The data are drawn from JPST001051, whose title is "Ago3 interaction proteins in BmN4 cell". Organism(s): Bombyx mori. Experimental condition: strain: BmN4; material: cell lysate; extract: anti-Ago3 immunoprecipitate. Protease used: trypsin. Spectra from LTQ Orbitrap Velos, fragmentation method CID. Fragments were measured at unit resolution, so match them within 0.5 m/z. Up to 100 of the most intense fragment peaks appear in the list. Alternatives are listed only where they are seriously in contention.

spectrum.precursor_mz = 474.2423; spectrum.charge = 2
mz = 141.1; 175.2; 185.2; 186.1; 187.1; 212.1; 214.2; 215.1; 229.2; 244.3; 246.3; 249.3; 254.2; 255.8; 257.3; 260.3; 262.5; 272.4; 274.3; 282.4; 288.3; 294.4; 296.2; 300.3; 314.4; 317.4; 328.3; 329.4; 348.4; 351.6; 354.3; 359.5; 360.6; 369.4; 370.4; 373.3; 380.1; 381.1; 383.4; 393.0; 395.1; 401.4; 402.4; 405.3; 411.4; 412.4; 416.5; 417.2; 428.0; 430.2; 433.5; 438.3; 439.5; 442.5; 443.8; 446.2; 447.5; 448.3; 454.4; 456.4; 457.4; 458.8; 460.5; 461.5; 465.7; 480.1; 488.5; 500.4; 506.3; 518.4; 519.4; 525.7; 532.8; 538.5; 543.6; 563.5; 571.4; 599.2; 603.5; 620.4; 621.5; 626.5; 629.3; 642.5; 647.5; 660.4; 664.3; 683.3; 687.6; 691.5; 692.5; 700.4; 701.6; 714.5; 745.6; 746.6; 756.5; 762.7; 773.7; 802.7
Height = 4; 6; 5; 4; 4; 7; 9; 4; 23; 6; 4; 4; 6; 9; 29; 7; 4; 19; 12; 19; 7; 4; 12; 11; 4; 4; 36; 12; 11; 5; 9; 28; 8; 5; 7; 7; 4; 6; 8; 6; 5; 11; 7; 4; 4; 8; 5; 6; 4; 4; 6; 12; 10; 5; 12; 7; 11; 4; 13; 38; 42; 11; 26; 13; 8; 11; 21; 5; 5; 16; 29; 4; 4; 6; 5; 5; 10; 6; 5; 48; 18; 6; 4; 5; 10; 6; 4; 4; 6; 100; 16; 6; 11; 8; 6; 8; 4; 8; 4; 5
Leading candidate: GGAAAC[+57.0215]TALR
Confidence in the match: 99%
Runners-up: none
Chemical formula: C37H66N14O13S; Monoisotopic mass: 946.4654 Da; Mass error: +4.8 ppm; Intensity explained: 36%; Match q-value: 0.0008
Explained peaks: 175.2 y1, 288.3 y2, 359.5 y3, 460.5 y4, 620.4 y5, 691.5 y6, 257.3 b4, 328.3 b5, 488.5 b6, 660.4 b8, 571.4 b7-H2O, 642.5 b8-H2O, 229.2 a4, 360.6 y3 13C, 621.5 y5 13C, 692.5 y6 13C